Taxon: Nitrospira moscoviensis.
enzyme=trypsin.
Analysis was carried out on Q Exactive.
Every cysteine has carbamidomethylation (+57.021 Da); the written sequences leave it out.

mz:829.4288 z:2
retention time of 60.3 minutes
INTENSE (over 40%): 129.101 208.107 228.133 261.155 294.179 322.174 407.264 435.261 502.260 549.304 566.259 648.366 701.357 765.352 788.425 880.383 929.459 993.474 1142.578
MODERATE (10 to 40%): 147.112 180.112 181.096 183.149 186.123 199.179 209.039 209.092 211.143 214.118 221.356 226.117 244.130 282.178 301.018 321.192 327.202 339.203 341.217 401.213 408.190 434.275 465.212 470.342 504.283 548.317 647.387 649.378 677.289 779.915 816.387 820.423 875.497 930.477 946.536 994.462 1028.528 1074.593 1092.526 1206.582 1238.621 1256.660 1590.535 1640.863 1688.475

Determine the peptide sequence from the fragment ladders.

The 2+ precursor ion, m/z 829.4288, has neutral mass 1656.843 Da.

y series, reading in from the C-terminus, initial value water plus a proton (19.018):
y1 147.112: +128.094 = K
y2 261.155: +114.043 = N
y3 408.190: +147.035 = M(+15.99)
y4 465.212: +57.022 = G
y5 566.259: +101.047 = T
y7 765.352: +199.093 = possibly A + Q
y8 880.383: +115.031 = D
y9 993.474: +113.091 = L/I
y10 1092.526: +99.052 = V
y11 1206.582: +114.056 = N
How far from the last y ion to MH+? 451.27 = a gap, not read here

b series, read from the N-terminus, starting from a proton (1.007):
b2 226.117: +225.110 = possibly P + Q
b3 339.203: +113.086 = L/I

From b 339.203, y 1206.582 and the neutral mass: 113.07 = L/I

That gives [225.110 Da]LLNVLD[199.093 Da]TGM(ox)NK; these steps do not settle the rest. L stands for leucine or isoleucine, which have the same mass.

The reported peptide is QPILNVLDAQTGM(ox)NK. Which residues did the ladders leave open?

- QP: calculated 225.111, observed 225.110
- AQ: calculated 199.096, observed 199.093
The peptide's calculated mass is 1656.851 Da.

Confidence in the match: near certain, 99%
Matched peaks:
b2-H2O 208.11
y7 765.35
b3-NH3 322.17
b6-NH3 648.37
y5 566.26
y9 993.47
int. LN 228.13
y5-CH4SO 502.26
y1-H2O 129.10
y7-CH4SO 701.36
b4-NH3 435.26
y8 880.38
y2 261.16
y11-CH4SO 1142.58
b5-NH3 549.30
y4 465.21
b8-H2O 875.50
y8-CH4SO 816.39
parent-H2O++ 820.42
int. ILN 341.22
b2-NH3 209.09
b3-H2O 321.19
y10-CH4SO 1028.53
b5-H2O 548.32
b2 226.12
b3 339.20
y11 1206.58
int. PI-CO 183.15
int. PI 211.14
int. NV 214.12
y10 1092.53
b9-H2O 946.54
y3 408.19
y1 147.11
b6-H2O 647.39
int. LNV 327.20
y2-NH3 244.13
y6-NH3 677.29
int. NV-CO 186.12
b10-H2O 1074.59
b4-H2O 434.28
y4-CH4SO 401.21